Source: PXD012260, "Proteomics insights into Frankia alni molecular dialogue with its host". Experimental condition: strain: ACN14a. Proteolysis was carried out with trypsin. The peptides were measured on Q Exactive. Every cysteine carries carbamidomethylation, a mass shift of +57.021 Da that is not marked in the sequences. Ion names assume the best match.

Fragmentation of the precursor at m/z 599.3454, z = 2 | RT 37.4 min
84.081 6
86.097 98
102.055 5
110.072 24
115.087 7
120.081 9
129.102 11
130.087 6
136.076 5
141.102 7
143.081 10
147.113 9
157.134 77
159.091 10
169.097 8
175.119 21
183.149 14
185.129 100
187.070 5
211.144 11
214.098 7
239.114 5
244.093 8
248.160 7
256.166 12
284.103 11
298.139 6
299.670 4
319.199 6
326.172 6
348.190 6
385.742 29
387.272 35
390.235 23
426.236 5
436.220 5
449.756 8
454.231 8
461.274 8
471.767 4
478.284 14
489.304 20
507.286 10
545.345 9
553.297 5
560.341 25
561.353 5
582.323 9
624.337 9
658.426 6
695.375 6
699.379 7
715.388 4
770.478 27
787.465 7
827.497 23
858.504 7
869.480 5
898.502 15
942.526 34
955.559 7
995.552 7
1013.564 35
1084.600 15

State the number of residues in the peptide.
Number of residues: 13.

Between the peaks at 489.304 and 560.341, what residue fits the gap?
The gap equals 71.037 and corresponds to alanine (A), which has a residue mass of 71.037.

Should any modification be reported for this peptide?
Yes. To report: deamidation on N4.

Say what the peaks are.
y1 at 147.113, y2 at 248.160, y3 at 319.199, y4 at 390.235, y5 at 489.304, y6 at 560.341, y8 at 770.478, y8^2 at 385.742, y9 at 827.497, y10 at 942.526, y10^2 at 471.767, y11 at 1013.564, y11^2 at 507.286, y12 at 1084.600, b2 at 185.129, b3 at 256.166, y1-18 at 129.102, y1-17 at 130.087, y11-18 at 995.552, a2 at 157.134, int AA-28 at 115.087, int AA at 143.081, int PL-28 at 183.149, int AN(+0.98) at 187.070, int PL at 211.144, int AN(+0.98)G at 244.093, imm K-17 at 84.081, imm L/I at 86.097

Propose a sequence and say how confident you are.
1) IAAN(+0.98)GPLAVAATK (high)

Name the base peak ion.
The signal at m/z 185.129 corresponds to b2, namely the first 2 residues (IA), charge 1+.

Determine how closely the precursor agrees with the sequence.
Calculation gives m/z 599.3455, hence an error of -0.2 ppm.

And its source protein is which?
Enoyl-CoA hydratase (FRAAL3799, Q0RJ70), residues 193 to 205.